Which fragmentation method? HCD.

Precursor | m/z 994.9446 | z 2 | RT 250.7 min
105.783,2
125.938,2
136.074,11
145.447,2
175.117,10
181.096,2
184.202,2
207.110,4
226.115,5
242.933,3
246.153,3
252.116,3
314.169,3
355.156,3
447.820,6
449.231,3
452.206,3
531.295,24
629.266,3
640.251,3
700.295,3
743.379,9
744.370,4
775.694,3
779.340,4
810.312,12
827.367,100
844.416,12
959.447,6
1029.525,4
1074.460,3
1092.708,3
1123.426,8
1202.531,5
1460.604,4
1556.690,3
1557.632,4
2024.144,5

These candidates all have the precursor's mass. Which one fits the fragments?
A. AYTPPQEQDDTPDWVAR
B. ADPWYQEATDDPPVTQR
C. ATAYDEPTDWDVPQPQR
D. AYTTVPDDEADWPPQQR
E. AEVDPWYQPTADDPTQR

(A)

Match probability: 99%
Peak assignments: 175.117 (y1); 246.153 (y2); 531.295 (y4); 743.379 (y6); 844.416 (y7); 959.447 (y8); 1074.460 (y9); 1202.531 (y10); 1556.690 (y13); 827.367 (y14²⁺); 207.110 (a2); 226.115 (internal PQ); 355.156 (internal PQE); 452.206 (internal PPQE); 136.074 (Imm-Y)